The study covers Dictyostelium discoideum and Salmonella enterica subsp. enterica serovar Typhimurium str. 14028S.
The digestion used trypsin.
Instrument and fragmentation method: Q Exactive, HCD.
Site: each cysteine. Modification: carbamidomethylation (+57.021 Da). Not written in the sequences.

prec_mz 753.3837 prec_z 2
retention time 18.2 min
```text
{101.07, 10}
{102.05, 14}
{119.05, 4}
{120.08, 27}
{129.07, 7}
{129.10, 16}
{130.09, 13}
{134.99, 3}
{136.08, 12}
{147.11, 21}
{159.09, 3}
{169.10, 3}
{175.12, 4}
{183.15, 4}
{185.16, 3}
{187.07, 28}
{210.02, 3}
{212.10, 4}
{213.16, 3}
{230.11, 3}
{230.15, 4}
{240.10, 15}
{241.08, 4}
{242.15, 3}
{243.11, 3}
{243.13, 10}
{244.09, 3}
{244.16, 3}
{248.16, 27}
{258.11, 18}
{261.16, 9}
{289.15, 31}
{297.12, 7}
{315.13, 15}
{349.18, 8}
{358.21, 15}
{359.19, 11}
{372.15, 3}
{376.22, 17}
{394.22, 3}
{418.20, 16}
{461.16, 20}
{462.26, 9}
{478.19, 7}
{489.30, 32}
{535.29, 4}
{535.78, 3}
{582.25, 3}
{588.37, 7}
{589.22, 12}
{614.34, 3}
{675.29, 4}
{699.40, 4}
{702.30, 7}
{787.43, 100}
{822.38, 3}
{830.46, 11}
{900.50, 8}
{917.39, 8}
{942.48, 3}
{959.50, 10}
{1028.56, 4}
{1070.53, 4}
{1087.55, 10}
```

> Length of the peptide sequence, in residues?
13 amino acid residues.

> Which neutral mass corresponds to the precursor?
Neutral mass: 1504.753 Da; formula: (m/z − 1.00728) × 2.

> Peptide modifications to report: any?
No, there is none to report.

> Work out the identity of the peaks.
175.12: y1, 349.18: y3, 462.26: y4, 787.43: y7, 394.22: y7^2, 900.50: y8, 1028.56: y9, 478.19: b4, 461.16: b4-NH3, 589.22: b5-NH3, 702.30: b6-NH3, 101.07: a1, 297.12: int GEQ-H2O, 315.13: int GEQ, 102.05: immonium E, 136.08: immonium Y

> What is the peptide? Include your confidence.
QYGEQIPLDISSR 99%